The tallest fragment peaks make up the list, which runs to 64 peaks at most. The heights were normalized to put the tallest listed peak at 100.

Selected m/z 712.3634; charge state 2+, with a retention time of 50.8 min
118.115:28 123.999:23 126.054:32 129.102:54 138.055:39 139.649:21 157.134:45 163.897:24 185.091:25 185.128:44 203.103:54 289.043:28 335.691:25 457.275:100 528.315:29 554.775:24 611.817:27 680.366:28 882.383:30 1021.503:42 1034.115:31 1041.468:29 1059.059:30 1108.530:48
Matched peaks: b2-H2O 185.09 | b2 203.10 | y10²⁺ 554.78 | precursor-CH4SO²⁺ 680.37 | y9 1021.50 | y10 1108.53
Proposed peptides:
- TTISNDGATIM(ox)KR: strong, 90%
Mods: oxidation on M11; Elemental formula: C57H102N18O22S; Monoisotopic mass: 1422.7137 Da; Bond coverage: 3 of 12; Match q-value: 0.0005; Measured neutral mass: 1422.712 Da

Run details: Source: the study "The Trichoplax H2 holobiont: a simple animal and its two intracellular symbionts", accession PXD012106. Biological source: Trichoplax sp. H2. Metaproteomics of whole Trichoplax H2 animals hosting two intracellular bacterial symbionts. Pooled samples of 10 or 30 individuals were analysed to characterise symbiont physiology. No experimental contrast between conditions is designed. Conditions of this sample: material: whole animals. The digest was prepared with trypsin. Instrument: Q Exactive; fragmentation: HCD.